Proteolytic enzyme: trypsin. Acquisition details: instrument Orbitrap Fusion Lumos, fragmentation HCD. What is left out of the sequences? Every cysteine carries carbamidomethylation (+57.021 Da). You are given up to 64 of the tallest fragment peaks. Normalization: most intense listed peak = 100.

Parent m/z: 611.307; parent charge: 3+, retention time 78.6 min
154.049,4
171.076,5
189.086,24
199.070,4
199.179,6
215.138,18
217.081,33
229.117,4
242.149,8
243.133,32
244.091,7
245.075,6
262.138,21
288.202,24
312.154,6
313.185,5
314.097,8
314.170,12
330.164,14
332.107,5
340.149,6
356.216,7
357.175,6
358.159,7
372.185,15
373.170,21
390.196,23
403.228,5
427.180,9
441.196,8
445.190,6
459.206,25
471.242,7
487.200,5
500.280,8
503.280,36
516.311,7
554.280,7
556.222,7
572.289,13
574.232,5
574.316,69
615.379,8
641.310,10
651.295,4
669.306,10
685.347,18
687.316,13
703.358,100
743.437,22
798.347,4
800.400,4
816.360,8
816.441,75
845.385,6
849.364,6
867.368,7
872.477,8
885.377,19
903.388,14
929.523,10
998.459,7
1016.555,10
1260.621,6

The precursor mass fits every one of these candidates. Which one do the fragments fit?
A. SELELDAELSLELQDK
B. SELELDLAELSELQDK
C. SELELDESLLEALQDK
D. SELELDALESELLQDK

Best fit: C
Matched fragment ions of the b and y series: 9 for A, 10 for B, 16 for C and 9 for D.

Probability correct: 99%
Peak labels: 703.358 (y(6)), 816.441 (y(7)), 574.316 (y(5)), 503.280 (y(4)), 217.081 (b(2)), 243.133 (internal EL), 459.206 (b(4)), 189.086 (a(2)), 390.196 (y(3)), 373.170 (y(3)-NH3), 262.138 (y(2)), 885.377 (b(8)-H2O), 215.138 (internal EL-CO), 685.347 (y(6)-H2O), 372.185 (y(3)-H2O), 330.164 (b(3)), 903.388 (b(8)), 687.316 (b(6)), 572.289 (b(5)), 314.170 (internal LEA), 669.306 (b(6)-H2O), 929.523 (y(8)), 1016.555 (y(9)), 816.360 (b(7)), 441.196 (b(4)-H2O), 242.149 (internal LQ), 314.097 (internal DES-H2O), 356.216 (internal LEL), 471.242 (internal LELD), 244.091 (internal QD), 358.159 (internal ELD), 554.280 (b(5)-H2O), 998.459 (b(9)-H2O), 340.149 (internal ELD-H2O), 312.154 (b(3)-H2O), 1260.621 (y(11)), 245.075 (internal DE), 445.190 (internal LDES), 357.175 (internal LQD), 487.200 (internal ELDE), 332.107 (internal DES), 313.185 (internal ALQ), 229.117 (internal LD), 798.347 (b(7)-H2O), 199.070 (b(2)-H2O)